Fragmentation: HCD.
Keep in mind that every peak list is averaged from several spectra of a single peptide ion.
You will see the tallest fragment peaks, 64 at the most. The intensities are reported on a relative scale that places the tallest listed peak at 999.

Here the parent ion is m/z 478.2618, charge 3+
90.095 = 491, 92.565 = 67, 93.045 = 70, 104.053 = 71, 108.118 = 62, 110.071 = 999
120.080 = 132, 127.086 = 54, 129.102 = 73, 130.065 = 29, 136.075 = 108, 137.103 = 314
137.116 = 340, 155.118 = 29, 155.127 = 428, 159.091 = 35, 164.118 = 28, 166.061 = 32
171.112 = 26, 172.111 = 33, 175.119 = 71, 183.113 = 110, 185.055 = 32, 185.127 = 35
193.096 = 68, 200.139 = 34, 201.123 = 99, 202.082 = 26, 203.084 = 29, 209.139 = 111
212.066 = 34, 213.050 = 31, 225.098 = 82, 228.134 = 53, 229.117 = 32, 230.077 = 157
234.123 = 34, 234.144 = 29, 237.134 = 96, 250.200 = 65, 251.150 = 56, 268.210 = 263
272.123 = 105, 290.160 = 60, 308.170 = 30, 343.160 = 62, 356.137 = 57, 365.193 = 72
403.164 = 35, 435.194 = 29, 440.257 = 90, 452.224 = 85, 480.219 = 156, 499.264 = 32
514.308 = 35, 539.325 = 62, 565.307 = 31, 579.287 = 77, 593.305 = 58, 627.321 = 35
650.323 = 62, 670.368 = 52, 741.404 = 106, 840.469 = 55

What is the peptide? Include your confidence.
LDNLHVAMVGDLK[Label:13C(6)15N(2)] (0.99)

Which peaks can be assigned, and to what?
110.07: imm H, 155.13: y1, 137.12: y1-H2O, 268.21: y2, 480.22: int(DNLH), 741.40: y7, 272.12: int(VGD), 201.12: a2, 440.26: y4, 365.19: int(NLH), 104.05: imm M, 250.20: y2-H2O, 539.33: y5, 343.16: b3, 593.31: b5, 840.47: y8, 670.37: y6, 403.16: int(MVGD), 229.12: b2, 565.31: a5, 308.17: int(HVA)

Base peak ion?
The peak at m/z 110.071 belongs to imm H, i.e. the immonium ion of histidine.

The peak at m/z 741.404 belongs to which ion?
m/z 741.404 is assigned as y7, that is, the last 7 residues (AMVGDLK), charge 1+.